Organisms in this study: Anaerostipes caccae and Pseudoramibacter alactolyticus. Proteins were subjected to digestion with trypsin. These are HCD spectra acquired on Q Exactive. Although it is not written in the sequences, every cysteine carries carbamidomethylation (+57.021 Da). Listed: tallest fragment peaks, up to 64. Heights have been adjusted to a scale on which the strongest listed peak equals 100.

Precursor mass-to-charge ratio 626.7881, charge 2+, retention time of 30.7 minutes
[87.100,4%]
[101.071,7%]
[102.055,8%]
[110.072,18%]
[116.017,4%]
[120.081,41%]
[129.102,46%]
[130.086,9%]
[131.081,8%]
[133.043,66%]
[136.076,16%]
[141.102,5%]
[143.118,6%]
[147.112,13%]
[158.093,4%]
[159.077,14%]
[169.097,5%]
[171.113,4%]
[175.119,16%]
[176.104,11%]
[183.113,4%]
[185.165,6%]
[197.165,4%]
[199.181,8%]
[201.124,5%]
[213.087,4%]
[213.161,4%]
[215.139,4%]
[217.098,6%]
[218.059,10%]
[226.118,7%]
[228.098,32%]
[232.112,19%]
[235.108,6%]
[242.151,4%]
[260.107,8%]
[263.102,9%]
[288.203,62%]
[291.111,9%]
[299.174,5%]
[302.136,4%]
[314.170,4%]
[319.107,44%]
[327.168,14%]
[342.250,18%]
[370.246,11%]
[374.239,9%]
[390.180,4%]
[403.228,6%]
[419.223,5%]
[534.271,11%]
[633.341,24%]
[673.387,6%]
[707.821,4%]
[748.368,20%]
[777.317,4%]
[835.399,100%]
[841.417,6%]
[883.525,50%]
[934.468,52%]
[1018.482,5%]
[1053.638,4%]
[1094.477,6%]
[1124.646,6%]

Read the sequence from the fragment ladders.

At charge 2+, a precursor m/z of 626.7881 gives a neutral mass of 1251.562 Da.

y series | from C-terminus | start H2O + H+ (19.018):
y1 175.119: +156.101 = R
y2 288.203: +113.084 = L/I
y3 403.228: +115.025 = D
y4 534.271: +131.043 = M
y5 633.341: +99.070 = V
y6 748.368: +115.027 = D
y7 835.399: +87.031 = S
y8 934.468: +99.069 = V
From the end of the y ladder to the whole peptide (MH+): 318.10 = an unread stretch

b series from the N-terminal end, starting value H+ (1.007):
b2 159.077: +158.070 = a mass that would fit A + S, or G + T
b3 319.107: +160.030 = C(+57.02)

Together the steps give [gap 158.070]CVSDVMDLR, with each open stretch written as its mass. I and L are not distinguished.

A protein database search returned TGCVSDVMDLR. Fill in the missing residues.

158.070 = TG (calculated 158.069)
Its calculated mass is 1251.559 Da, and the precursor gives 1251.562.

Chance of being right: 0.99
Identified fragments: 131.081 -> a2; 133.043 -> imm. C(cam); 158.093 -> y1-NH3; 159.077 -> b2; 175.119 -> y1; 218.059 -> internal GC; 232.112 -> internal CV-CO; 260.107 -> internal CV; 288.203 -> y2; 291.111 -> a3; 302.136 -> internal VSD; 319.107 -> b3; 403.228 -> y3; 534.271 -> y4; 633.341 -> y5; 748.368 -> y6; 835.399 -> y7; 934.468 -> y8